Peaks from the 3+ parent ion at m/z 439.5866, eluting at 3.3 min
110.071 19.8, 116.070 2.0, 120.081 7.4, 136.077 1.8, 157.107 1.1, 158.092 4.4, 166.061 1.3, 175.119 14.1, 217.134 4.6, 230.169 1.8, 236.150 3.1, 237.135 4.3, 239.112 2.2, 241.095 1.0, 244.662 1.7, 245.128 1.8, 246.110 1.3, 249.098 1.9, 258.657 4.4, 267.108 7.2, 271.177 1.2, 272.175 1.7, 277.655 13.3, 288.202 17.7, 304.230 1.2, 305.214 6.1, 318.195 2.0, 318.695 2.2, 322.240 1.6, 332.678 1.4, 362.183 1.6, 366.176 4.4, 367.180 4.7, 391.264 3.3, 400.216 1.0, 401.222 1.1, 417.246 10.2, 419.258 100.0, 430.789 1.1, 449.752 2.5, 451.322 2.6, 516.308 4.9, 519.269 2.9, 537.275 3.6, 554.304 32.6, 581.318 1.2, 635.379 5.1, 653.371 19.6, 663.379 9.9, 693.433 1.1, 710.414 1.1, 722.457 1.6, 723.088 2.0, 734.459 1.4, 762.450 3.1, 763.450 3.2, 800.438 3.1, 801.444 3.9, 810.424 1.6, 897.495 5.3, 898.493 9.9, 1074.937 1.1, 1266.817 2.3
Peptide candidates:
  [TMTpro]-NPADVVEIR: strong, 85%
  another sequence or form: very weak, 15%
Molecular formula: C51[13C]7H98N14[15N]2O18; Protein match: Peptidyl-prolyl cis-trans isomerase FKBP10 (FKBP10, Q96AY3); Position in protein: 375-383; Species: Homo sapiens; Measured neutral mass: 1315.738 Da; Cleavage: one end was not made by the enzyme; Order not fixed by the main ion series: A3-V5
Fragment annotation:
y1: 175.119
y2: 288.202
y3: 417.246
y4(2+): 258.657
y7(2+): 401.222
y8: 898.493
y8(2+): 449.752
b1: 419.258
b2: 516.308
b5: 801.444
y1-H2O: 157.107
y1-NH3: 158.092
y2-NH3: 271.177
y3-NH3: 400.216
a1: 391.264
whole tag: 305.214

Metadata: Organism: Homo sapiens. The sample: run type: fraction series; material: spinal cord tissue; extract: high-pH reversed-phase peptide fraction; fraction: 87. Proteolysis: trypsin. Instrument and fragmentation method: Orbitrap Astral, HCD.